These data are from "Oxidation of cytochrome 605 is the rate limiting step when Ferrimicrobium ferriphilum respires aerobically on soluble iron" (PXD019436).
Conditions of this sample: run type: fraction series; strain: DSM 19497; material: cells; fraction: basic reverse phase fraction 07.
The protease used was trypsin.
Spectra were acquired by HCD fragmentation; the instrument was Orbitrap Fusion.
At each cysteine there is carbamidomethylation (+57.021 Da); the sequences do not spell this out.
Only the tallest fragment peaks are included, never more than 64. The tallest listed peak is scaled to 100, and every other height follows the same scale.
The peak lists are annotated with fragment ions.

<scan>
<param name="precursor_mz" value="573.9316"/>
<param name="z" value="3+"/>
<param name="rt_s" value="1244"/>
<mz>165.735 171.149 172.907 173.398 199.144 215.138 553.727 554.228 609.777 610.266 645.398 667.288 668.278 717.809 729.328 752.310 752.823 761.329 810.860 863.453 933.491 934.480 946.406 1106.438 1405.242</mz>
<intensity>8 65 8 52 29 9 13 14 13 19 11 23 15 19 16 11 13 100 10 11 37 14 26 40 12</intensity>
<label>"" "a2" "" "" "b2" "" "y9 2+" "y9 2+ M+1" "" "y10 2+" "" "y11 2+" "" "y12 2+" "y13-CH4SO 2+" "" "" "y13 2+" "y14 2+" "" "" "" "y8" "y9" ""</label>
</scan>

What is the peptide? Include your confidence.
VVSTNICGSDQ(deam)HM(ox)VR - 0.85

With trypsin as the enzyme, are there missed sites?
There are none.

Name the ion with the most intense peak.
mz=761.329; ion=y13 2+; description=the last 13 residues (STNICGSDQHMVR), charge 2+

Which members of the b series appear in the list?
b2.

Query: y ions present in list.
y8, y9, y10, y11, y12, y13 and y14.